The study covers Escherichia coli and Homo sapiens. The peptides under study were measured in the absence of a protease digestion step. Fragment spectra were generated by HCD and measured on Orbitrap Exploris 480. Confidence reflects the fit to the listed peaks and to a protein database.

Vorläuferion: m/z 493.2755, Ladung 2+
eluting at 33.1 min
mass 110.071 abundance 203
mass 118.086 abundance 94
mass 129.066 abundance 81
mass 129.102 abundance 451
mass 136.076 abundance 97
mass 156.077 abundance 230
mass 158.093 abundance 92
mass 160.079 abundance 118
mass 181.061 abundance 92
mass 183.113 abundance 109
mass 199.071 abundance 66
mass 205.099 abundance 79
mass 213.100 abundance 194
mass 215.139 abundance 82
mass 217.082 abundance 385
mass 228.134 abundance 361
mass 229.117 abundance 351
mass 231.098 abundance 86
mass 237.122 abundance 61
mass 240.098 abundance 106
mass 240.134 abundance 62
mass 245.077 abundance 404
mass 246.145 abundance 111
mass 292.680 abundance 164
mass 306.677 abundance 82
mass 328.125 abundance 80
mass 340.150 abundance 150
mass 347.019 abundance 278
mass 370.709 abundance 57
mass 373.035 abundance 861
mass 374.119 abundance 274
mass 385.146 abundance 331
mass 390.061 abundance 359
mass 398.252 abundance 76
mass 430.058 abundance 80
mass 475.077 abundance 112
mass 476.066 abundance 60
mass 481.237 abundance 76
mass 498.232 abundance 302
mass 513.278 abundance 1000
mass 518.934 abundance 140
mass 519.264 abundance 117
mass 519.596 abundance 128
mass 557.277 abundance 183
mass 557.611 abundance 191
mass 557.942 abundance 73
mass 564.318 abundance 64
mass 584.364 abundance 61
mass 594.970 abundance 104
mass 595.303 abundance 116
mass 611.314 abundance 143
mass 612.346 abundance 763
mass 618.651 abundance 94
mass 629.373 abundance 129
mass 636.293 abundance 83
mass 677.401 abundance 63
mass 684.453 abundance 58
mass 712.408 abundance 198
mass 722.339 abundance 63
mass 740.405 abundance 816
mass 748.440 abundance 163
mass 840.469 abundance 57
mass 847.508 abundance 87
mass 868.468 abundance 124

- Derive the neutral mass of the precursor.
  Using (m/z − 1.00728) × 2, the mass is 984.536 Da.

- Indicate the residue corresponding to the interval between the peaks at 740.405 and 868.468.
  The gap is 128.063, which matches glutamine (Q), residue mass 128.059.

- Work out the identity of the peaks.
  118.09 → y1
228.13 → y2-H2O
229.12 → b2
246.15 → y2
306.68 → y5-NH3(2+)
340.15 → b3-NH3
370.71 → b6(2+)
398.25 → internal LQR
513.28 → b4
612.35 → y5-NH3
629.37 → y5
712.41 → a6
740.41 → b6
840.47 → a7
868.47 → b7

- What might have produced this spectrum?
  DLQRLNQV - 90% or ARGIDVQQV - 10%

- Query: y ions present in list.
  y1, y2 and y5.

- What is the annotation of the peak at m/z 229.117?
  The peak at m/z 229.117 is assigned to b2, which represents the first 2 residues (DL), charge 1+.

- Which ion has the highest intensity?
  You are looking at b4 at m/z 513.278, which corresponds to the first 4 residues (DLQR), charge 1+.